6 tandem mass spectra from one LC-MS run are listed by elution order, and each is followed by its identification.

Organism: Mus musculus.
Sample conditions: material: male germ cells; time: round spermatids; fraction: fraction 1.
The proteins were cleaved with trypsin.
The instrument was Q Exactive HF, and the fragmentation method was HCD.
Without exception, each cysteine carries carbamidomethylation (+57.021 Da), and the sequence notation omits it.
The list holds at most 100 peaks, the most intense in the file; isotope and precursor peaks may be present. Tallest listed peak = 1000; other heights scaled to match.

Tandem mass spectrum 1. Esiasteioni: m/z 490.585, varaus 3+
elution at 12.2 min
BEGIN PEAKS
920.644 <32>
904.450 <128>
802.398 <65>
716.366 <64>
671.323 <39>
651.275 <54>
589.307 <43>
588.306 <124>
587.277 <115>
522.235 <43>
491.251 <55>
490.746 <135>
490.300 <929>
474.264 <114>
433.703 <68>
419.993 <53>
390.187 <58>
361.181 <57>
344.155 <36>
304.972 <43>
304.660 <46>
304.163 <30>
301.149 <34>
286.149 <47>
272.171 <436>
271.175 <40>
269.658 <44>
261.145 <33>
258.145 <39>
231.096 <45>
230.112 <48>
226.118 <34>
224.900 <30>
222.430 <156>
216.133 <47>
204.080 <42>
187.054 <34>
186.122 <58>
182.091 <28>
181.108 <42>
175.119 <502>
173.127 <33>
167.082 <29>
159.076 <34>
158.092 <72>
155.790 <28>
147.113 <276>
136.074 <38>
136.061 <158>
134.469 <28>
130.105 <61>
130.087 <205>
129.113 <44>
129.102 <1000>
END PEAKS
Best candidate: KTQAHSTQNLGER, near certain, 99%
Calculated monoisotopic mass: 1468.7383 Da; Residues whose order the peaks leave open: T2-H5, S6-T7
Explained peaks: 175.119 y1+, 904.450 y8+, 588.306 y5+, 474.264 y4+, 158.092 y1-NH3+, 716.366 y6+, 361.181 y3+, 286.149 y2-H2O+, 129.113 imm R, 589.307 y5+ isotope, 671.323 y12++, 344.155 y3-NH3+, 301.149 internal TQA, 304.163 y2+

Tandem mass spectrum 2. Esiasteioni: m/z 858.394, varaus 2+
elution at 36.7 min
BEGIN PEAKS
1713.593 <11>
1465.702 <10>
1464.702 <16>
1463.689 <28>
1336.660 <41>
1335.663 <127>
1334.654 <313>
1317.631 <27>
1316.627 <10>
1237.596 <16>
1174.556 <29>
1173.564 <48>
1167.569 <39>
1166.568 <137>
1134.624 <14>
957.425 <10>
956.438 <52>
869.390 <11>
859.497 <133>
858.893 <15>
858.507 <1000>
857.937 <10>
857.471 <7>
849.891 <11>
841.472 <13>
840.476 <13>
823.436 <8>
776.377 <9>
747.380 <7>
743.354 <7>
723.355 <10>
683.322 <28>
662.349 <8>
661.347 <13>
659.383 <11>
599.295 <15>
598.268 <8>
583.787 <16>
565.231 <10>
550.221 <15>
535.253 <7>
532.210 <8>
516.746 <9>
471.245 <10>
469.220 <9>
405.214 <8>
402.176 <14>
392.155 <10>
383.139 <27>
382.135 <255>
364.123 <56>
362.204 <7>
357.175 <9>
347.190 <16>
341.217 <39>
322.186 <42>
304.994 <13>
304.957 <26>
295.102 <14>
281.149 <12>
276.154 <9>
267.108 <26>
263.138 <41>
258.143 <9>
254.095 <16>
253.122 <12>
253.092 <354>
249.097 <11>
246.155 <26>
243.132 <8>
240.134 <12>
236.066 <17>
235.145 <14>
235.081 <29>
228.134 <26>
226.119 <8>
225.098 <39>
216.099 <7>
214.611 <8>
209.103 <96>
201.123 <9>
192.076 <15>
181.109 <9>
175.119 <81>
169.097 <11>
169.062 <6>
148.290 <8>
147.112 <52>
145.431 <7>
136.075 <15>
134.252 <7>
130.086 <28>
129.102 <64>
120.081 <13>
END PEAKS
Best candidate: DHEPAPLSWGNHEAR, near certain, 99%
Calculated monoisotopic mass: 1714.7812 Da; Residues whose order the peaks leave open: D1-H2, G10-E13
Explained peaks: 253.092 b2+, 1334.654 y12+, 382.135 b3+, 1166.568 y10+, 1335.663 y12+ isotope, 175.119 y1+, 364.123 b3-H2O+, 956.438 y8+, 1336.660 y12+ 2nd isotope, 1167.569 y10+ isotope, 225.098 a2+, 235.081 b2-H2O+, 683.322 y6+, 1463.689 y13+, 1317.631 y12-NH3+, 383.139 b3+ isotope, 267.108 internal HE, 246.155 y2+, 1237.596 y11+, 583.787 y10++, 1464.702 y13+ isotope, 254.095 b2+ isotope, 550.221 b5+, 849.891 parent-NH3++, 169.097 internal PA, 869.390 y7+, 249.097 internal HE-H2O, 1465.702 y13+ 2nd isotope, 1316.627 y12-H2O+, 723.355 y13-H2O++, 201.123 internal LS, 532.210 b5-H2O+, 535.253 y9++

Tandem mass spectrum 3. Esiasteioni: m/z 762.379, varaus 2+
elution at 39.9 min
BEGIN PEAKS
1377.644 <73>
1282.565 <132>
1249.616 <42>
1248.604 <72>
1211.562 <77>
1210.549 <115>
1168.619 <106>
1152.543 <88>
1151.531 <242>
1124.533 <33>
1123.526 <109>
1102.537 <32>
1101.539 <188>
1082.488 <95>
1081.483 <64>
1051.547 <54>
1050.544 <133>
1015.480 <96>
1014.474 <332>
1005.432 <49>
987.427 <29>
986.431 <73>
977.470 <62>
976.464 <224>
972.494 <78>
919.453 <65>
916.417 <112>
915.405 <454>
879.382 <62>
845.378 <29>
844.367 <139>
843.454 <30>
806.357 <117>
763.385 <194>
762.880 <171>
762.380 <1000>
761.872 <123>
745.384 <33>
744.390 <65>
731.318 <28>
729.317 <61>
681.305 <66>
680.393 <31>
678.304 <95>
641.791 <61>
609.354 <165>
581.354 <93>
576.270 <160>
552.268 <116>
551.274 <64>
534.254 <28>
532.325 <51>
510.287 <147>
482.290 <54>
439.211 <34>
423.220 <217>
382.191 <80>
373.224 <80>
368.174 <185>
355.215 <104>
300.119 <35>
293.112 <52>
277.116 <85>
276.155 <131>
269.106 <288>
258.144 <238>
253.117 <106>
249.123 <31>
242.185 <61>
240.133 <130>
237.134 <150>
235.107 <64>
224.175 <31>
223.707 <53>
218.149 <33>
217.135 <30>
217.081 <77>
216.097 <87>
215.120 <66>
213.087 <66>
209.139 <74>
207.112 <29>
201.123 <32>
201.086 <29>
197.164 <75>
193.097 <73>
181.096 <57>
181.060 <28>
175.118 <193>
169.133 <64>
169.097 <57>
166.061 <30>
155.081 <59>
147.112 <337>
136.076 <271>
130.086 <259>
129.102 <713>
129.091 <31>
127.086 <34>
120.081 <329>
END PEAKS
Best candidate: KLMHVAYEEFEK, near certain, 99%
Calculated monoisotopic mass: 1522.7490 Da; Residues whose order the peaks leave open: K1-L2
Explained peaks: 762.380 parent++, 129.102 y1-H2O+, 915.405 y7+, 147.112 y1+, 1014.474 y8+, 120.081 imm F, 269.106 internal MH, 136.076 imm Y, 130.086 y1-NH3+, 1151.531 y9+, 258.144 y2-H2O+, 423.220 y3+, 763.385 parent++ 2nd isotope, 1101.539 b9+, 368.174 internal MHV, 762.880 parent++ isotope, 609.354 b5+, 576.270 y9++, 237.134 internal HV, 510.287 b4+, 844.367 y6+, 1282.565 y10+, 276.155 y2+, 552.268 y4+, 355.215 b3-H2O+, 1015.480 y8+ isotope, 581.354 a5+, 1152.543 y9+ isotope, 277.116 internal EF, 382.191 internal LMH, 373.224 b3+, 972.494 b8+, 209.139 internal HV-CO, 1377.644 b11+, 1248.604 b10+, 681.305 y5+, 235.107 internal AY, 551.274 b9++, 242.185 b2+, 641.791 y10++, 482.290 a4+, 293.112 internal YE, 1249.616 b10+ isotope, 439.211 internal MHVA, 1102.537 b9+ isotope, 680.393 b6+, 224.175 b2-H2O+, 249.123 internal EF-CO, 843.454 b7+, 207.112 internal AY-CO, 534.254 y4-H2O+

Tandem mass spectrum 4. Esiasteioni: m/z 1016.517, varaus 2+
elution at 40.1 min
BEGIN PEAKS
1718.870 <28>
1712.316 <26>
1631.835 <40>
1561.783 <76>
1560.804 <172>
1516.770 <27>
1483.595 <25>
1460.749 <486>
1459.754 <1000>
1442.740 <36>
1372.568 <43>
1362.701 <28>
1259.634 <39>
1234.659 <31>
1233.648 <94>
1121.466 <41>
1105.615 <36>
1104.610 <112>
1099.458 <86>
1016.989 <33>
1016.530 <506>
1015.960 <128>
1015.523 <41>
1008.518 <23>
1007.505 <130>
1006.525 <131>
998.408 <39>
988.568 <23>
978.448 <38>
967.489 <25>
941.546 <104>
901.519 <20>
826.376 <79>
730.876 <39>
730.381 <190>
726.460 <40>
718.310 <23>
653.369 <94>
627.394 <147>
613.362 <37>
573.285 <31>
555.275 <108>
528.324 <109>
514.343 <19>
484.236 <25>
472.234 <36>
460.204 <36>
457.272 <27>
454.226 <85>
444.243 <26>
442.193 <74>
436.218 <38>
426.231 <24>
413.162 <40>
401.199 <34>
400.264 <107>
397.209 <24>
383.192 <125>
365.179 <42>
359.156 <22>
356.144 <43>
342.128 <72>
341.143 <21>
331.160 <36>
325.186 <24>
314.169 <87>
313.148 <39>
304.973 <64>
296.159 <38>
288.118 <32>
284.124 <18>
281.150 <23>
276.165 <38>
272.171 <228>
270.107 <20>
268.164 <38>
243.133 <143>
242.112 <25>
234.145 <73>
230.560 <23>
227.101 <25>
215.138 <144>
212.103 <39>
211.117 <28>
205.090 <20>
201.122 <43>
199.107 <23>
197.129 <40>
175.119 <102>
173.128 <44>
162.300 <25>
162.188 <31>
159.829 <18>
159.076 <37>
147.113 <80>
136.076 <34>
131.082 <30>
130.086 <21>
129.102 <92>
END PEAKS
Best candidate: ELASATPEEYNTVVQKPR, near certain, 99%
Calculated monoisotopic mass: 2031.0273 Da; Residues whose order the peaks leave open: E1-L2, N11-T12
Explained peaks: 1459.754 y12+, 1460.749 y12+ isotope, 272.171 y2+, 730.381 y12++, 1560.804 y13+, 627.394 y5+, 215.138 a2+, 243.133 b2+, 1007.505 parent-H2O++, 383.192 b4-H2O+, 1104.610 y9+, 528.324 y4+, 555.275 b6-H2O+, 400.264 y3+, 941.546 y8+, 175.119 y1+, 1233.648 y10+, 314.169 b3+, 454.226 b5-H2O+, 173.128 internal TV-CO, 356.144 internal PEE, 201.122 internal TV, 1631.835 y14+, 726.460 y6+, 730.876 y12++ isotope, 296.159 b3-H2O+, 159.076 internal AS, 472.234 b5+, 1105.615 y9+ isotope, 331.160 internal ASAT, 1442.740 y12-NH3+, 136.076 imm Y, 401.199 b4+, 573.285 b6+, 1234.659 y10+ isotope, 131.082 internal AS-CO, 1362.701 y11+, 1718.870 y15+, 444.243 a5+, 227.101 internal PE, 199.107 internal TP

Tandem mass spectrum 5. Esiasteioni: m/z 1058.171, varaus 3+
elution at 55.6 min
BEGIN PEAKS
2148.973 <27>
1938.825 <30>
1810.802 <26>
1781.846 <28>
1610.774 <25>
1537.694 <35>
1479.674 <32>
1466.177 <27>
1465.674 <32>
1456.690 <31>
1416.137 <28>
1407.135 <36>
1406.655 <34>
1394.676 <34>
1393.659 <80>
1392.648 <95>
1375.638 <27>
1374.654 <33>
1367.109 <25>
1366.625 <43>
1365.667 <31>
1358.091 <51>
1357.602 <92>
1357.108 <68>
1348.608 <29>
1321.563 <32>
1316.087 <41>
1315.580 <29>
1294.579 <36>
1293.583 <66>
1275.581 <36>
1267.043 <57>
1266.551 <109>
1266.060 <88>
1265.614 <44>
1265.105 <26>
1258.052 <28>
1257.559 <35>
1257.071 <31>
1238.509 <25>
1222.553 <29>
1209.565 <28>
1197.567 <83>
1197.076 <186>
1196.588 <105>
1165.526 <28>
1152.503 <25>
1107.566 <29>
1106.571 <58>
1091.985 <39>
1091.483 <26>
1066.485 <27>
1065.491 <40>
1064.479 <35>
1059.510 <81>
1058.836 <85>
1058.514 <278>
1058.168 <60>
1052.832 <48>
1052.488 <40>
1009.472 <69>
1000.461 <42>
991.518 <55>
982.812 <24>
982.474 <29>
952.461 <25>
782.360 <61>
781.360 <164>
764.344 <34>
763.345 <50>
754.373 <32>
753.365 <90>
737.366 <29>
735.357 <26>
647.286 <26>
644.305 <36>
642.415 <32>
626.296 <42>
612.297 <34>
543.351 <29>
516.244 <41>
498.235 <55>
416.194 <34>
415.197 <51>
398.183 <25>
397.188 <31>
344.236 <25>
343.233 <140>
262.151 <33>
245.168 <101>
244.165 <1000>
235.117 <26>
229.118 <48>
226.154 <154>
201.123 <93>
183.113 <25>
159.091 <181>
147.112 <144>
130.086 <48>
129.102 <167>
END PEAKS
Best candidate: EVWTQHPGEGTAVSGGSEEKDFSDVTVVPK, near certain, 99%
Calculated monoisotopic mass: 3171.4997 Da; Residues whose order the peaks leave open: E1-V2, P7-E9, G10-T11, G15-E19, F22-D24, T26-V27
Explained peaks: 244.165 y2+, 159.091 imm W, 129.102 y1-H2O+, 781.360 b6+, 226.154 y2-H2O+, 147.112 y1+, 343.233 y3+, 1266.551 b24++ isotope, 1196.588 y24++, 245.168 y2+ isotope, 1392.648 b13+, 201.123 a2+, 1357.602 b26-H2O++ isotope, 753.365 a6+, 1266.060 b24++, 1393.659 b13+ isotope, 1357.108 b26-H2O++, 1293.583 b12+, 782.360 b6+ isotope, 1058.168 parent+++, 1106.571 y10+, 1267.043 b24++ 2nd isotope, 498.235 b4-H2O+, 415.197 b3+, 763.345 b6-H2O+, 130.086 y1-NH3+, 229.118 b2+, 1265.614 y25++ isotope, 626.296 b5-H2O+, 516.244 b4+, 1316.087 b25++ isotope, 1065.491 b9+ isotope, 1052.488 parent-NH3+++, 1091.985 b21++ isotope, 1294.579 b12+ isotope, 1275.581 b12-H2O+, 1407.135 b27-NH3++, 644.305 b5+, 1064.479 b9+, 1406.655 b27-H2O++, 764.344 b6-H2O+ isotope, 416.194 internal WTQ, 1374.654 b13-H2O+, 754.373 a6+ isotope, 642.415 y6+, 1479.674 b14+, 397.188 b3-H2O+, 1938.825 b19+, 1107.566 y10+ isotope, 1222.553 b11+, 543.351 y5+, 1315.580 b25++, 1375.638 b13-NH3+, 1091.483 b21++, 647.286 b12++, 235.117 internal HP, 1265.105 y25++, 398.183 internal WTQ-H2O, 344.236 y3+ isotope

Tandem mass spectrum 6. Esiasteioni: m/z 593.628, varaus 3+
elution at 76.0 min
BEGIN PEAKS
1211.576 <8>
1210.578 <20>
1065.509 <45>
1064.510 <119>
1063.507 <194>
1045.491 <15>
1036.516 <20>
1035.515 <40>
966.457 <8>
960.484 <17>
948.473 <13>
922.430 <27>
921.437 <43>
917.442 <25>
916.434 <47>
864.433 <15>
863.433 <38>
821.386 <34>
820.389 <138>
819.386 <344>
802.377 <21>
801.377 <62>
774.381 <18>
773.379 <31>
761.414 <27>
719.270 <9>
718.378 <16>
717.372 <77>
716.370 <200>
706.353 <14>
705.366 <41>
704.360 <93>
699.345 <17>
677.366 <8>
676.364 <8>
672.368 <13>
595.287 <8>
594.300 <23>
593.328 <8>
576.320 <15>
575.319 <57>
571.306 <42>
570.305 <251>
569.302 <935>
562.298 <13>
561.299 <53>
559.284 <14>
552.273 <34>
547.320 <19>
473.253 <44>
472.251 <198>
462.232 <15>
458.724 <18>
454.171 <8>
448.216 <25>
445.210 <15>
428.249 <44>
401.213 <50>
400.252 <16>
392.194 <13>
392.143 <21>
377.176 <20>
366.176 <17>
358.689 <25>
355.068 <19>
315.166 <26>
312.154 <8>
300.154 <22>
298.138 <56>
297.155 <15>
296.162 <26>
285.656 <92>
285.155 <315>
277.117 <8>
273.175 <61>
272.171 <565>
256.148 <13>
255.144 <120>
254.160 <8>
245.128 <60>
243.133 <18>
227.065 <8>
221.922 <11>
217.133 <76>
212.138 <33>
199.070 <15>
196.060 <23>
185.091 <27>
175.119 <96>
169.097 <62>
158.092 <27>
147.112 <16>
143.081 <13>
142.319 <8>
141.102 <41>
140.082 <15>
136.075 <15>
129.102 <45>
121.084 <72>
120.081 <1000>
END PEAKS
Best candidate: KGELFEDPFFPAEPR, near certain, 99%
Calculated monoisotopic mass: 1777.8675 Da; Residues whose order the peaks leave open: K1-E3
Explained peaks: 120.081 imm F, 569.302 y5+, 272.171 y2+, 819.386 b7+, 285.155 y5++, 570.305 y5+ isotope, 716.370 y6+, 472.251 y4+, 1063.507 b9+, 820.389 b7+ isotope, 255.144 y2-NH3+, 1064.510 b9+ isotope, 175.119 y1+, 704.360 b6+, 285.656 y5++ isotope, 717.372 y6+ isotope, 217.133 internal PF-CO, 121.084 imm F isotope, 169.097 b2-NH3+, 801.377 b7-H2O+, 273.175 y2+ isotope, 245.128 internal PF, 575.319 b5+, 298.138 b3-NH3+, 401.213 y3+, 916.434 b8+, 1065.509 b9+ 2nd isotope, 473.253 y4+ isotope, 428.249 b4+, 571.306 y5+ 2nd isotope, 705.366 b6+ isotope, 1035.515 a9+, 863.433 y7+, 821.386 b7+ 2nd isotope, 552.273 y5-NH3+, 158.092 y1-NH3+, 315.166 b3+, 917.442 b8+ isotope, 358.689 y6++, 300.154 internal GEL, 802.377 b7-H2O+ isotope, 392.143 internal FED, 1210.578 b10+, 1036.516 a9+ isotope, 547.320 a5+, 458.724 b8++, 243.133 internal EL, 960.484 y8+, 699.345 y6-NH3+, 718.378 y6+ 2nd isotope, 400.252 a4+, 445.210 internal FPAE, 297.155 b3-H2O+, 1045.491 b9-H2O+, 864.433 y7+ isotope, 576.320 b5+ isotope, 256.148 y2-NH3+ isotope, 392.194 internal PFF, 676.364 a6+, 1211.576 b10+ isotope, 254.160 y2-H2O+, 277.117 internal FE